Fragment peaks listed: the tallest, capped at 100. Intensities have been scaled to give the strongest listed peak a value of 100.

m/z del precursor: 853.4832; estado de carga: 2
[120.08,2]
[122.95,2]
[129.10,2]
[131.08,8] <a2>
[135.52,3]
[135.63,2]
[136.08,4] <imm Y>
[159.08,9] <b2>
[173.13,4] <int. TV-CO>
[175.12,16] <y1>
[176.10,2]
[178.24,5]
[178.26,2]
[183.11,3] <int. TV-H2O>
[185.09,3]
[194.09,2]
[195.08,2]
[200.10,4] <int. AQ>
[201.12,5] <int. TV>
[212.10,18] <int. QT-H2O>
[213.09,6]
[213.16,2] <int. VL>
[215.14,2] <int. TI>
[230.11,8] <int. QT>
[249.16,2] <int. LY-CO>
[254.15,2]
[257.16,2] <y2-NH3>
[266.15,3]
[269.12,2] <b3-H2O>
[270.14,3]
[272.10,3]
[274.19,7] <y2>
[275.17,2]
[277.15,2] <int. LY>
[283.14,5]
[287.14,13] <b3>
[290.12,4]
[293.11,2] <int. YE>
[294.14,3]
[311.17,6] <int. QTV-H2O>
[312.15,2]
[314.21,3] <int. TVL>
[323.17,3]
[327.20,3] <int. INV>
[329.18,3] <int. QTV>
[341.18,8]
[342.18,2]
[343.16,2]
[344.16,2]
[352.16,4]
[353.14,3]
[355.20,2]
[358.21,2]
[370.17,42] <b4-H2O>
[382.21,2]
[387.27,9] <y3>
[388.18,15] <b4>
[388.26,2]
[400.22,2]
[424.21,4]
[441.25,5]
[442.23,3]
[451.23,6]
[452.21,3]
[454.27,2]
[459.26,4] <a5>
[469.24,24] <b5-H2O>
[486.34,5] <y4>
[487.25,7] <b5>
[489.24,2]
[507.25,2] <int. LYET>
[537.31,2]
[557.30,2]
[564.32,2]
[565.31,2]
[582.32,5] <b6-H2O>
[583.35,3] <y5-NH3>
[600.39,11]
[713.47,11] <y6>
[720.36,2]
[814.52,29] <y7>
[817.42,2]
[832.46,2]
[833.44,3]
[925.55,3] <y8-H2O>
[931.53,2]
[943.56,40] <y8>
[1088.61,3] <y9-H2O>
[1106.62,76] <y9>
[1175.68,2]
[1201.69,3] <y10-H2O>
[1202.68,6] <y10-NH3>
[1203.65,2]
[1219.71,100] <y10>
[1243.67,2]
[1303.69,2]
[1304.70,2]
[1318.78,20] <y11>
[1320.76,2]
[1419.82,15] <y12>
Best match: SAQTVLYETINVLVR
Confidence: fairly confident, 90%
Other possibilities: none
Modifications: none; Chemical formula: C76H128N20O24; Calculated monoisotopic mass: 1704.9410 Da; Precursor mass error: +6.3 ppm; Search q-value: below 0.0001; Measured neutral mass: 1704.952 Da; Residues the ladder does not order: S1-A2, I10-N11

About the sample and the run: Source organism: Moorella thermoacetica ATCC 39073. Sample conditions: strain: ATCC 39073. The peptides come from proteins digested with trypsin. Measured on Orbitrap Fusion Lumos (HCD).